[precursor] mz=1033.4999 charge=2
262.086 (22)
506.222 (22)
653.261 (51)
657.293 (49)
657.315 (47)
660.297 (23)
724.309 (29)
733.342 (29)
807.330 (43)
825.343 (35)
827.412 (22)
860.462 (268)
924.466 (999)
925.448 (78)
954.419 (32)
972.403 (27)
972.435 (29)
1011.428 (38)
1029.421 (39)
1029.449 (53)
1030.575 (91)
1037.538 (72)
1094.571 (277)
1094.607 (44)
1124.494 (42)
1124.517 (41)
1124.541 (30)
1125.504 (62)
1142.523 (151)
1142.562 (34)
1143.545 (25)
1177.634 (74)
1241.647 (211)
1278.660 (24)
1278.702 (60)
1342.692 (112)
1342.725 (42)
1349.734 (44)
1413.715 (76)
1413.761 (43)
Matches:
1) YDLNM(ox)ATFGIPGLSFM(ox)TR	0.99
Modifications: oxidation on M5 and oxidation on M16 | Chemical formula: C92H140N22O28S2 | Precursor error: +9.9 ppm | Measured neutral mass: 2064.985 Da
Ion assignments:
y5	657.293
y7	827.412
y8	924.466
y9	1037.538
y10	1094.571
y11	1241.647
y12	1342.692
y13	1413.715
b4	506.222
b5	653.261
b6	724.309
b7	825.343
b8	972.403
b9	1029.421
b10	1142.523
y8-CH4SO	860.462
y10-CH4SO	1030.575
y11-CH4SO	1177.634
b6-CH4SO	660.297
b7-H2O	807.330
b8-H2O	954.419
b9-H2O	1011.428
b10-H2O	1124.517
b10-NH3	1125.504
internal-NM(ox)	262.086

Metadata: For digestion, trypsin was used. For these measurements the instrument was Q Exactive HF.